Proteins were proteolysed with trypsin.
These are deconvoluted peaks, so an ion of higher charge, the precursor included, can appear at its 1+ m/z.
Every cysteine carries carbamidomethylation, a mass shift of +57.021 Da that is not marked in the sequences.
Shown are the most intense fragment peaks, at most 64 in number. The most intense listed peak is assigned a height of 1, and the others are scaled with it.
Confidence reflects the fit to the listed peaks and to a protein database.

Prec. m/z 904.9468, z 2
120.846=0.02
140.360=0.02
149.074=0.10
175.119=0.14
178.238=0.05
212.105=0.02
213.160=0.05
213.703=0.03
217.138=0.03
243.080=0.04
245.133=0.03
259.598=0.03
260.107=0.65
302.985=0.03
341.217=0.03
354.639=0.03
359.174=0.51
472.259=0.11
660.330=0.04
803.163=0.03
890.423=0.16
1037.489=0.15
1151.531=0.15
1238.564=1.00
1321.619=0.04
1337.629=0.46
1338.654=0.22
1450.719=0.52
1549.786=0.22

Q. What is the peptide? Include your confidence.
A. MQVLVSNFTEEQLDR
Certainty: confident
Other contenders: none in contention

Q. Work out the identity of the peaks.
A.
175.119: y1
213.160: int VL
243.080: b2-NH3
260.107: b2
341.217: int QVL
359.174: b3
472.259: b4
660.330: y5
890.423: y7
1037.489: y8
1151.531: y9
1238.564: y10
1337.629: y11
1450.719: y12
1549.786: y13

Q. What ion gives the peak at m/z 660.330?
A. The identity of the m/z 660.330 peak is y5: the last 5 residues (EQLDR), charge 1+.